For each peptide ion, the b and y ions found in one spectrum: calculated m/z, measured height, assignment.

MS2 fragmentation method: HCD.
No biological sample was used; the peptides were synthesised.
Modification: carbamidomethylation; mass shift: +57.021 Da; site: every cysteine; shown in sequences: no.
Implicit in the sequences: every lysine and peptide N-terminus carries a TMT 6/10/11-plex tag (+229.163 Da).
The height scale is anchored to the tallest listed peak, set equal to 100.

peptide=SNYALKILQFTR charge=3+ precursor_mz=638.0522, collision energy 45
568.347 / 100 <b6^2+>
175.119 / 85 <y1>
665.346 / 78 <b4>
594.308 / 58 <b3>
431.245 / 57 <b2>
778.430 / 48 <b5>
624.889 / 38 <b7^2+>
317.202 / 30 <b1>
664.378 / 24 <y5>
777.462 / 22 <y6>
423.235 / 14 <y3>
551.294 / 14 <y4>
276.167 / 13 <y2>
681.431 / 10 <b8^2+>
1134.720 / 8 <y7>
745.461 / 7 <b9^2+>
567.863 / 5 <y7^2+>
624.406 / 5 <y8^2+>
659.924 / 5 <y9^2+>
869.519 / 5 <b11^2+>
741.456 / 4 <y10^2+>
1247.804 / 4 <y8>
1318.841 / 4 <y9>
798.477 / 3 <y11^2+>

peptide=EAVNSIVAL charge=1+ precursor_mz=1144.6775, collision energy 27
942.546 / 100 <b7>
843.477 / 83 <b6>
1013.583 / 63 <b8>
730.393 / 36 <b5>
529.318 / 29 <b3>
643.361 / 18 <b4>
430.250 / 12 <b2>
359.213 / 9 <b1>

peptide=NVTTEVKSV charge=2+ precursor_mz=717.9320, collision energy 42
344.213 / 100 <b1>
774.419 / 44 <b5>
443.282 / 41 <b2>
562.376 / 32 <y3>
544.329 / 24 <b3>
645.377 / 20 <b4>
661.445 / 18 <y4>
873.488 / 17 <b6>
992.583 / 13 <y7>
891.535 / 11 <y6>
615.877 / 9 <b7^2+>
790.487 / 9 <y5>
659.393 / 5 <b8^2+>
1091.651 / 5 <y8>

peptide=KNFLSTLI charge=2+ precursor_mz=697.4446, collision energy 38
575.355 / 100 <b6^2+>
524.831 / 85 <b5^2+>
481.315 / 48 <b4^2+>
631.897 / 32 <b7^2+>
245.186 / 11 <y2>
848.539 / 9 <b3>
961.624 / 9 <b4>
1048.656 / 6 <b5>
587.428 / 5 <b1>
701.471 / 5 <b2>
1149.703 / 4 <b6>
132.102 / 2 <y1>
693.418 / 2 <y6>

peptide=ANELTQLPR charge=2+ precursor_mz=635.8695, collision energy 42
544.293 / 100 <b3>
272.172 / 66 <y2>
657.377 / 56 <b4>
175.119 / 40 <y1>
758.425 / 38 <b5>
886.483 / 37 <b6>
301.207 / 34 <b1>
415.250 / 26 <b2>
727.446 / 22 <y6>
385.256 / 16 <y3>
614.362 / 16 <y5>
970.532 / 14 <y8>
513.314 / 10 <y4>
856.489 / 6 <y7>
999.567 / 6 <b7>

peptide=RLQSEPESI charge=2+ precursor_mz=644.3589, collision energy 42
422.248 / 100 <b5^2+>
470.774 / 80 <b6^2+>
843.489 / 58 <b5>
535.296 / 56 <b7^2+>
219.134 / 45 <y2>
132.102 / 40 <y1>
386.271 / 28 <b1>
357.727 / 20 <b4^2+>
445.229 / 19 <y4>
1069.584 / 19 <b7>
499.355 / 18 <b2>
578.812 / 17 <b8^2+>
714.446 / 13 <b4>
627.414 / 10 <b3>

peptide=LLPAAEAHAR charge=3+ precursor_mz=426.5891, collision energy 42
456.338 / 100 <b2>
343.254 / 79 <b1>
175.119 / 26 <y1>
454.252 / 21 <y4>
624.428 / 20 <b4>
246.156 / 15 <y2>
654.332 / 13 <y6>
383.215 / 12 <y3>
583.295 / 12 <y5>
192.111 / 9 <y3^2+>
725.369 / 7 <y7>
553.391 / 6 <b3>
695.465 / 4 <b5>
227.630 / 3 <y4^2+>
822.422 / 1 <y8>
824.508 / 1 <b6>

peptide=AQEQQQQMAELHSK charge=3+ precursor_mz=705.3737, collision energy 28
463.308 / 100 <y2>
600.367 / 100 <y3>
300.687 / 57 <y3^2+>
713.451 / 36 <y4>
357.229 / 29 <y4^2+>
376.276 / 29 <y1>
686.367 / 29 <b4>
814.426 / 29 <b5>
558.308 / 21 <b3>
842.493 / 21 <y5>
913.530 / 21 <y6>
942.484 / 21 <b6>
1070.543 / 21 <b7>
429.266 / 14 <b2>
457.269 / 14 <y6^2+>
826.407 / 14 <b12^2+>
1044.571 / 14 <y7>
421.750 / 7 <y5^2+>
522.789 / 7 <y7^2+>
869.923 / 7 <b13^2+>
1401.663 / 7 <b10>

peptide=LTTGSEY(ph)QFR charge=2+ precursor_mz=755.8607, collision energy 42
175.119 / 100 <y1>
343.254 / 76 <b1>
818.446 / 61 <b6>
444.302 / 33 <b2>
689.403 / 30 <b5>
602.371 / 27 <b4>
693.276 / 26 <y4>
322.187 / 24 <y2>
545.350 / 19 <b3>
966.372 / 19 <y7>
1168.467 / 16 <y9>
1067.419 / 13 <y8>
450.246 / 12 <y3>
1061.475 / 9 <b7>
909.350 / 7 <y6>
822.318 / 5 <y5>
1189.534 / 5 <b8>

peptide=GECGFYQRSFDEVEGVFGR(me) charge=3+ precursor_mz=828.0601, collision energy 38
189.135 / 100 <y1>
549.314 / 97 <y5>
780.355 / 90 <b5>
906.468 / 89 <y8>
788.856 / 72 <b11^2+>
633.286 / 60 <b4>
777.425 / 47 <y7>
416.234 / 41 <b2>
678.357 / 37 <y6>
943.418 / 26 <b6>
1255.595 / 24 <y11>
393.224 / 23 <y3>
995.944 / 22 <b15^2+>
246.156 / 21 <y2>
576.265 / 21 <b3>
1021.495 / 21 <y9>
287.192 / 20 <b1>
614.293 / 19 <b8^2+>
853.378 / 14 <b12^2+>
1168.563 / 14 <y10>
953.958 / 11 <y16^2+>
902.912 / 10 <b13^2+>
731.343 / 9 <b10^2+>
967.433 / 8 <b14^2+>
1071.477 / 8 <b7>
492.293 / 7 <y4>